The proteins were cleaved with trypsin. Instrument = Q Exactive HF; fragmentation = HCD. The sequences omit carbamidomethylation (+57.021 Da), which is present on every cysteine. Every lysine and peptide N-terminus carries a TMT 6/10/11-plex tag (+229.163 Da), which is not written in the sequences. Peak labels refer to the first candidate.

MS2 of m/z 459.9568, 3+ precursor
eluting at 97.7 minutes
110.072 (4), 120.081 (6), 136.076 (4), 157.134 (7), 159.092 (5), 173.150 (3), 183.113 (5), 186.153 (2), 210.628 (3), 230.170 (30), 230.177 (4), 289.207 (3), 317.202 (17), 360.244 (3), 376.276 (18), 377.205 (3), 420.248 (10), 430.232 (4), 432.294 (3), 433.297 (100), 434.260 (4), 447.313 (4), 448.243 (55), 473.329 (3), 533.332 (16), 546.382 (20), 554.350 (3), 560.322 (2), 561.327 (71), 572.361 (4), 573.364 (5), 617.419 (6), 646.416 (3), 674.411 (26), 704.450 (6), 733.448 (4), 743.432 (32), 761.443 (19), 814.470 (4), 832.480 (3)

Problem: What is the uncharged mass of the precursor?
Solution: The value is 1376.849 Da, the product of (m/z − 1.00728) and 3.

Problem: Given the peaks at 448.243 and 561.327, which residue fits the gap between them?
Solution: Observed 113.084, residue mass 113.084, matched to leucine or isoleucine (L/I).

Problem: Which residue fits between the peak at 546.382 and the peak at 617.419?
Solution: Subtraction gives 71.037, which matches the residue mass of alanine (A) (71.037).

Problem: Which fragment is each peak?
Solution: {"y1 +K": 376.28, "y2 +G": 433.30, "y3 +I": 546.38, "y4 +A": 617.42, "y5 +S": 704.45, "b1 +S": 317.20, "b2 +M": 448.24, "b3 +L": 561.33, "b4 +L": 674.41, "b5 +S": 761.44, "b6 +A": 832.48, "b2-H2O": 430.23, "b5-H2O": 743.43, "b6-H2O": 814.47, "a1": 289.21, "a2": 420.25, "a3": 533.33, "a4": 646.42, "a5": 733.45, "cleaved tag": 230.17}

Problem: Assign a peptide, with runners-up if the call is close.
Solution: SMLLSAIGK
Confidence: 99%

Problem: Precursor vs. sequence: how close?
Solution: Referenced to the computed m/z of 459.9562, the error is +1.4 ppm.

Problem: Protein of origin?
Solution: ATP-binding cassette sub-family F member 2 (ABCF2, Q9UG63), residues 125 to 133.